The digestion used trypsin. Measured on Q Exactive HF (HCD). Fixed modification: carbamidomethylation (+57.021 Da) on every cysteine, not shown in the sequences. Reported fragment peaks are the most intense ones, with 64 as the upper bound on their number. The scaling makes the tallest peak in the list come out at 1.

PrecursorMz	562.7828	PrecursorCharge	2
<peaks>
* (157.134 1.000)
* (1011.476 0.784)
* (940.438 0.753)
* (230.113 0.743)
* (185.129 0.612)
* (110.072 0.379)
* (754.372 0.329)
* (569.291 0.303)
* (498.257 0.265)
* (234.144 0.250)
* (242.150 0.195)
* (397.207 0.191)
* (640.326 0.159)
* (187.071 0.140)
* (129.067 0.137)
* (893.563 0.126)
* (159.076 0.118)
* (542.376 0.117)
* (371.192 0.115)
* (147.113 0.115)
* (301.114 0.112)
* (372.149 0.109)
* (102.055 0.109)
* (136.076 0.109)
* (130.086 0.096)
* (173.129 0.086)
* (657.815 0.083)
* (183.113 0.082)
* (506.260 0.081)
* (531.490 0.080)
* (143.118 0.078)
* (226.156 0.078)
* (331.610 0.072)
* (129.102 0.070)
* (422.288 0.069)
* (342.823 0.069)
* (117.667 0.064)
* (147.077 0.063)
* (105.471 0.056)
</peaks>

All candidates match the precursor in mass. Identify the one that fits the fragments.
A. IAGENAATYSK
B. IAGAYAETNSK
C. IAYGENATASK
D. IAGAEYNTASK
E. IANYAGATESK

A, i.e. IAGENAATYSK.

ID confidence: 99%
Identified fragments: 102.055: imm(E), 129.067: int. AG, 129.102: y1-H2O, 130.086: y1-NH3, 136.076: imm(Y), 147.113: y1, 157.134: a2, 159.076: int. GE-CO, 185.129: b2, 187.071: int. GE, 234.144: y2, 242.150: b3, 301.114: int. GEN, 371.192: b4, 372.149: int. AGEN, 397.207: y3, 498.257: y4, 569.291: y5, 640.326: y6, 754.372: y7, 940.438: y9, 1011.476: y10